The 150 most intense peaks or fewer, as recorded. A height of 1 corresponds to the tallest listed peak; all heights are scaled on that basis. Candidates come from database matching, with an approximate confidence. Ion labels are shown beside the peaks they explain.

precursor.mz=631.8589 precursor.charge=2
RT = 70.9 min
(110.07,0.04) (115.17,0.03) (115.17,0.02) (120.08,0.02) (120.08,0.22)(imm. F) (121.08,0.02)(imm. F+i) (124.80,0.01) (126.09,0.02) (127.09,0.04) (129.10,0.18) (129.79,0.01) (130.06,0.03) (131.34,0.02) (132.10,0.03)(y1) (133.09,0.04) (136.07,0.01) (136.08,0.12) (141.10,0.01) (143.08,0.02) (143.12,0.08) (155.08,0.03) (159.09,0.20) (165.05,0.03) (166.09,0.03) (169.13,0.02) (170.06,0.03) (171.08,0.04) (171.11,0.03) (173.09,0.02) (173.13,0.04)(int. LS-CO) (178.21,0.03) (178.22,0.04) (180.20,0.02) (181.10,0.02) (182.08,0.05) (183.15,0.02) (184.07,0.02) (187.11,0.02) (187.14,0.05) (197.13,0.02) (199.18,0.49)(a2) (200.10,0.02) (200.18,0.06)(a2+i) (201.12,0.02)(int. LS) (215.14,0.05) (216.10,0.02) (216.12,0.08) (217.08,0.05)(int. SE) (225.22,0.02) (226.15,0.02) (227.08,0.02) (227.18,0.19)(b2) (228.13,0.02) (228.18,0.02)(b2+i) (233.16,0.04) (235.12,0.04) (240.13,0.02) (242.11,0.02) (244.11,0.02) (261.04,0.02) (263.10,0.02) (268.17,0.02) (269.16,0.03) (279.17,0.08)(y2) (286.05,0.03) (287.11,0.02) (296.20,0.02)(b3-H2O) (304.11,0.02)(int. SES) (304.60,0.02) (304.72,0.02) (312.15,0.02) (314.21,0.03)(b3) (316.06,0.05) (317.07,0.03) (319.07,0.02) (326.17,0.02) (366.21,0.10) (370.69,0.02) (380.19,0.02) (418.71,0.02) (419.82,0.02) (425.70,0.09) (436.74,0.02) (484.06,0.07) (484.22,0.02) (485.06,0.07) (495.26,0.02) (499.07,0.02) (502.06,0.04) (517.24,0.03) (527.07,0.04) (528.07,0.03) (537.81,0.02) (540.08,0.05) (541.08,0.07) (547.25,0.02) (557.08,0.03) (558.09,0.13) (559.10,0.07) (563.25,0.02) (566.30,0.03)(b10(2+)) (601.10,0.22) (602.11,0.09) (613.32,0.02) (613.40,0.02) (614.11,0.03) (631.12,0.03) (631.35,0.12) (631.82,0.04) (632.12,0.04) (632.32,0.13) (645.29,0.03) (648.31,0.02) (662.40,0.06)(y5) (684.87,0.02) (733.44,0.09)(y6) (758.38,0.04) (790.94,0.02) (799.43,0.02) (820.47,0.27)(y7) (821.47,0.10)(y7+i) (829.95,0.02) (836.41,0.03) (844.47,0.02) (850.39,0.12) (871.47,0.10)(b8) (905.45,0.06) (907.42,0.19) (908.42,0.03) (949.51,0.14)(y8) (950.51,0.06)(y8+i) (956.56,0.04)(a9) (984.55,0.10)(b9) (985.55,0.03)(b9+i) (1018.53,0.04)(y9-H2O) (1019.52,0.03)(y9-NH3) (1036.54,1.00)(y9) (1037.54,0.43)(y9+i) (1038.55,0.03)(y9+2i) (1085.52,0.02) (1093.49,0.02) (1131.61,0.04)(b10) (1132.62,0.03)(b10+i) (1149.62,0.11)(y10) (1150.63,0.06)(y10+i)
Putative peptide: ILSESANRIFL
Confidence: almost certain
Mods: none | Calculated monoisotopic mass: 1261.7030 Da | Precursor mass error: +0.2 ppm | Backbone bonds with an ion: 9 of 10 | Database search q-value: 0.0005 | From protein: Mitoguardin 1 (MIGA1, Q8NAN2) | Location: 398-408 | Measured neutral mass: 1261.703 Da | Residues the ladder does not order: N7-R8

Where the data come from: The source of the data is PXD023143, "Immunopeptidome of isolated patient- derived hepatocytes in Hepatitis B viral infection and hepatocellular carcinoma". Sample from Homo sapiens. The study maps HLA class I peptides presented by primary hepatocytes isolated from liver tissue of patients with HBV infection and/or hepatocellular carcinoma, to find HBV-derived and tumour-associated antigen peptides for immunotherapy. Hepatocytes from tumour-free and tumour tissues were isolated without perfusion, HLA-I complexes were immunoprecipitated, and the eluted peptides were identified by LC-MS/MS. Was there a digestion step? No, the peptides were measured without protease treatment. Fragmentation by HCD; spectra measured on Orbitrap Fusion Lumos.